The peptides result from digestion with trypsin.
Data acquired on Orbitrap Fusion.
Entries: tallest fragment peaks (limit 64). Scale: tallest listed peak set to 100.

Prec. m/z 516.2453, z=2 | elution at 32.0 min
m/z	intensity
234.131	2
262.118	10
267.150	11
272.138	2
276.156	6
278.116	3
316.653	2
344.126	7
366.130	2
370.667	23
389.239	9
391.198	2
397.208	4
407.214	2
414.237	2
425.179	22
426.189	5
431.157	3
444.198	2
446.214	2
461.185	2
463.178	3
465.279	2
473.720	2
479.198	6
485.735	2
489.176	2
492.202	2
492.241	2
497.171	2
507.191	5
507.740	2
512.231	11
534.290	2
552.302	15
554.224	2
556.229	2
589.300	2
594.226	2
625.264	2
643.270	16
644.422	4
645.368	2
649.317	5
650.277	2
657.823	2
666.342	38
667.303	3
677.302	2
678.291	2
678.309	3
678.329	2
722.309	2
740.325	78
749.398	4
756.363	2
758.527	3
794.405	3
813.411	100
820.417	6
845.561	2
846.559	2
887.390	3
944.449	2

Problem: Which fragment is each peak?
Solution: 276.16 [y2 +EK], 389.24 [y3 +L], 552.30 [y4 +Y], 666.34 [y5 +N], 813.41 [y6 +F], 407.21 [y6^2], 944.45 [y7 +M], 534.29 [y4-H2O], 649.32 [y5-NH3], 507.74 [precursor-NH3^2], 391.20 [int. NYL], 425.18 [int. FNY]

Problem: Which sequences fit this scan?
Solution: SMFNYLEK [0.99]

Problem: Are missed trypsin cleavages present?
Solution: No.

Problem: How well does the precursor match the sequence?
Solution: Compared with the calculated m/z (516.2470), the error amounts to -3.2 ppm.

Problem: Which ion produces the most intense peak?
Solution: It is y6 at m/z 813.411: the last 6 residues (FNYLEK), charge 1+.

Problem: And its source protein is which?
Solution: Probable malate:quinone oxidoreductase (mqo, A0A444VU90, Flavobacterium anhuiense), residues 192 to 199.